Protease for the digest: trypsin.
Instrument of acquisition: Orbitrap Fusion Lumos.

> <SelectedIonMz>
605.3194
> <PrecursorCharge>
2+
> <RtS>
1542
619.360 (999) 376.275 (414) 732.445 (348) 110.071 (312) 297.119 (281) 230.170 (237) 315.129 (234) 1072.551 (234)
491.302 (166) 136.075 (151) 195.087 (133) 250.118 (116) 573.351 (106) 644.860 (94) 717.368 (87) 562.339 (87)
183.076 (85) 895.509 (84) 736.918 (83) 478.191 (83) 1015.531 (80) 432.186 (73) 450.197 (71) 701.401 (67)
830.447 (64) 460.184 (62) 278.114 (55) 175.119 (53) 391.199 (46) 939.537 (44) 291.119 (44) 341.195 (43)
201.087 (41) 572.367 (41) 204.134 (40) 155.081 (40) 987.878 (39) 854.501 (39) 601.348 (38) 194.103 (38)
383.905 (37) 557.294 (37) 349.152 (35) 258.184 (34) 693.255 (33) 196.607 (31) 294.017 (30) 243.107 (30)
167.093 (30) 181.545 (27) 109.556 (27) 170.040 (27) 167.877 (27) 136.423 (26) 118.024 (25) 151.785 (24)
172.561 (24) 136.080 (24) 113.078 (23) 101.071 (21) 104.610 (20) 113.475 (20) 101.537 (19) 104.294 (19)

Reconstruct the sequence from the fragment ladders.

Neutral precursor mass: 1208.624 Da, from m/z 605.3194 at charge 2+.

The y series goes from the C-terminus, and its starting value is water plus a proton (19.018):
y1 376.275: +357.257 = K(+229.16)
y2 491.302: +115.027 = D
y3 562.339: +71.037 = A
y4 619.360: +57.021 = G
y5 732.445: +113.085 = L/I
y6 895.509: +163.064 = Y
What remains between the final y ion and the whole peptide (MH+)? 314.12 = a gap, perhaps Q + W

b series | from N-terminus | start H+ (1.007):
b2 201.087: +200.080 = a gap, perhaps A + E
b3 315.129: +114.042 = N
b4 478.191: +163.062 = Y

Result: [200.080]NYLGADK[TMT6plex], incomplete where a mass is shown. I and L are not distinguished.

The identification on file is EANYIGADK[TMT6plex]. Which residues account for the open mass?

The gap of 200.080 is EA, calculated 200.080.
Its calculated mass is 1208.624 Da, and the precursor gives 1208.624.

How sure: very high, 99%
Fragment annotation:
136.08: imm(Y)
183.08: b2-H2O
201.09: b2
230.17: intact tag
250.12: internal NY-CO
278.11: internal NY
297.12: b3-H2O
315.13: b3
349.15: internal ANY
376.28: y1
391.20: internal NYI
450.20: a4
460.18: b4-H2O
478.19: b4
491.30: y2
562.34: y3
601.35: y4-H2O
619.36: y4
732.45: y5
895.51: y6